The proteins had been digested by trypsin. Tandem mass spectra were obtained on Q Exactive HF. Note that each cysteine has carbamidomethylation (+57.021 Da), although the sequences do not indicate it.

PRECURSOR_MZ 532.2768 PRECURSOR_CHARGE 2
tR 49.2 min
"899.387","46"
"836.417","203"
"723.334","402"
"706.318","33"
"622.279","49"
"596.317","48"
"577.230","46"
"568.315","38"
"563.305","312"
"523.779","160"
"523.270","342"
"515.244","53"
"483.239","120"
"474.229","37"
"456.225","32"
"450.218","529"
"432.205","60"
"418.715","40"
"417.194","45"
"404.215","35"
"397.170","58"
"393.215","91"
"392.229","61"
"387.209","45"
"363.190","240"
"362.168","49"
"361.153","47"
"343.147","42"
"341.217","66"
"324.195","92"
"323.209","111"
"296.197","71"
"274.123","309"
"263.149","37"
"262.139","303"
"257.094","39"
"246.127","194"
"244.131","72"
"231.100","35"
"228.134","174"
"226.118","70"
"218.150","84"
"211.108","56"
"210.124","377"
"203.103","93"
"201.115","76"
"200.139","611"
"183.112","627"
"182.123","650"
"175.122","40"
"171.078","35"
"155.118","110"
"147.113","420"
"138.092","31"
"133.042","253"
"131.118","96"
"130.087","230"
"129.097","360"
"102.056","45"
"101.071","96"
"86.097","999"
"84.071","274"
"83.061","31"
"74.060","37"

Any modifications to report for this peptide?
No, none to report.

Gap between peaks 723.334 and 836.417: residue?
The gap amounts to 113.083; the matching residue is leucine or isoleucine (L/I) at residue mass 113.084.

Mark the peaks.
mz,ion
86.097,L/I immonium
200.139,a2+
450.218,y4+
147.113,y1+
723.334,y6+
210.124,b2-H2O+
523.270,p-H2O++
563.305,y5+
274.123,internal IC
262.139,y2+
133.042,C(cam) immonium
363.190,y3+
130.087,y1-NH3+
836.417,y7+
246.127,internal IC-CO
228.134,b2+
483.239,b4-H2O+
323.209,b3-H2O+
101.071,a1+
324.195,b3-NH3+
244.131,y2-H2O+
341.217,b3+
432.205,y4-H2O+
211.108,b2-NH3+
362.168,y6++
596.317,b5-H2O+
361.153,internal CLS
418.715,y7++
74.060,T immonium

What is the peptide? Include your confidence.
QVICLSTDK
Certainty: 99%

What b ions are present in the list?
b2 and b3.

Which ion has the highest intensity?
The annotation at m/z 86.097 is L/I immonium, which stands for the immonium ion of leucine or isoleucine.